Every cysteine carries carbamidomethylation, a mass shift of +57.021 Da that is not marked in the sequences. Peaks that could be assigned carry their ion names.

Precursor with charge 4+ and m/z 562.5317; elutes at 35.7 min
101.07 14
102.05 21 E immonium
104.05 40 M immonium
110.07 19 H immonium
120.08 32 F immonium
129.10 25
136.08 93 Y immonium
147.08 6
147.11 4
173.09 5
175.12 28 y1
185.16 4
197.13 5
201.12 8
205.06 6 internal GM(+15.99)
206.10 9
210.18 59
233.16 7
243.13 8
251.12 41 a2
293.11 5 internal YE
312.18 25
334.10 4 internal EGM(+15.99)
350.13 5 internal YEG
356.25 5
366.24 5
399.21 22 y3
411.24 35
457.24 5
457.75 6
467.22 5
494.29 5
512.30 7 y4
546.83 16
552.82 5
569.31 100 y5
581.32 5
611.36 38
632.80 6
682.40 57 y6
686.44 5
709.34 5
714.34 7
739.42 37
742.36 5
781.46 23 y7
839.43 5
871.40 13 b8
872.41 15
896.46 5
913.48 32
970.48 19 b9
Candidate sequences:
1. MFIGHGVEVYEGM(+15.99)VIGIHSR (high)
Modifications: oxidation on M13
Formula: C100H155N27O28S2
Monoisotopic mass: 2246.0976 Da
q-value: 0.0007
Source protein: Large ribosomal subunit assembly factor BipA (bipA, Q9KNJ4)
Residues: 514-533
Protein's organism: Vibrio cholerae
Stretches of unproven order: M1-E8, Y10-M13, H18-S19

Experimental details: organism=Vibrio cholerae O1 biovar El Tor str. N16961. Proteins were cut into peptides with trypsin. Instrument used: Q Exactive Plus. Fragmentation used: HCD.